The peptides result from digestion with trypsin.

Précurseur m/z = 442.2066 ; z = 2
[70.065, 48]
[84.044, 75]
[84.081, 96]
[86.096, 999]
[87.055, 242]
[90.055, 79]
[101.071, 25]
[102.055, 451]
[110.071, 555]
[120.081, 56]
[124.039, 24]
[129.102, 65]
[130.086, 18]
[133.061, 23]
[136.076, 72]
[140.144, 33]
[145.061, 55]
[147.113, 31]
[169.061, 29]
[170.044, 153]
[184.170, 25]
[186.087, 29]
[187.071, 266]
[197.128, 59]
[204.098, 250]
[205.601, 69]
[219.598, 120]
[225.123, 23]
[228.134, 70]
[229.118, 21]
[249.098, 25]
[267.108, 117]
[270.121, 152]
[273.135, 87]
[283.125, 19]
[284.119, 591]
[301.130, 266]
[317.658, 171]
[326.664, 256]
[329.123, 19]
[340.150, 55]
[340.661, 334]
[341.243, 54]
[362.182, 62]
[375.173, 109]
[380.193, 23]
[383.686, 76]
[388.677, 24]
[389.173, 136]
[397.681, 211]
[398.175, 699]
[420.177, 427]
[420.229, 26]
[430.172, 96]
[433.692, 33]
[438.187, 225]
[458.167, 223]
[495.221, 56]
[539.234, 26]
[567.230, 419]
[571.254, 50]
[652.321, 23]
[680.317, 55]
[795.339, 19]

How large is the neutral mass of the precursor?
882.399 Da, where the mass equals 2 times (m/z − 1.00728).

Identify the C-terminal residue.
That is alanine (A).

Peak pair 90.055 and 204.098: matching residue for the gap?
Gap: 114.043 | Match: asparagine (N) | Residue mass: 114.043

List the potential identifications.
HYHELNA
Est. probability: 0.95

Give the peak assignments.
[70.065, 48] unassigned
[84.044, 75] immonium E-H2O
[84.081, 96] unassigned
[86.096, 999] immonium L/I
[87.055, 242] immonium N
[90.055, 79] y1
[101.071, 25] unassigned
[102.055, 451] immonium E
[110.071, 555] immonium H
[120.081, 56] unassigned
[124.039, 24] unassigned
[129.102, 65] unassigned
[130.086, 18] unassigned
[133.061, 23] unassigned
[136.076, 72] immonium Y
[140.144, 33] unassigned
[145.061, 55] unassigned
[147.113, 31] unassigned
[169.061, 29] unassigned
[170.044, 153] unassigned
[184.170, 25] unassigned
[186.087, 29] y2-H2O
[187.071, 266] y2-NH3
[197.128, 59] unassigned
[204.098, 250] y2
[205.601, 69] unassigned
[219.598, 120] unassigned
[225.123, 23] unassigned
[228.134, 70] int. LN
[229.118, 21] unassigned
[249.098, 25] int. HE-H2O
[267.108, 117] int. HE
[270.121, 152] unassigned
[273.135, 87] a2
[283.125, 19] unassigned
[284.119, 591] b4^2
[301.130, 266] b2
[317.658, 171] unassigned
[326.664, 256] unassigned
[329.123, 19] unassigned
[340.150, 55] unassigned
[340.661, 334] b5^2
[341.243, 54] unassigned
[362.182, 62] int. HEL-H2O
[375.173, 109] unassigned
[380.193, 23] int. HEL
[383.686, 76] unassigned
[388.677, 24] b6-H2O^2
[389.173, 136] b6-NH3^2
[397.681, 211] b6^2
[398.175, 699] unassigned
[420.177, 427] b3-H2O
[420.229, 26] unassigned
[430.172, 96] int. YHE
[433.692, 33] precursor-NH3^2
[438.187, 225] b3
[458.167, 223] unassigned
[495.221, 56] unassigned
[539.234, 26] a4
[567.230, 419] b4
[571.254, 50] unassigned
[652.321, 23] a5
[680.317, 55] b5
[795.339, 19] unassigned

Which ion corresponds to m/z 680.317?
m/z 680.317 = b5; the first 5 residues (HYHEL), charge 1+.

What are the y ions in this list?
y1 and y2.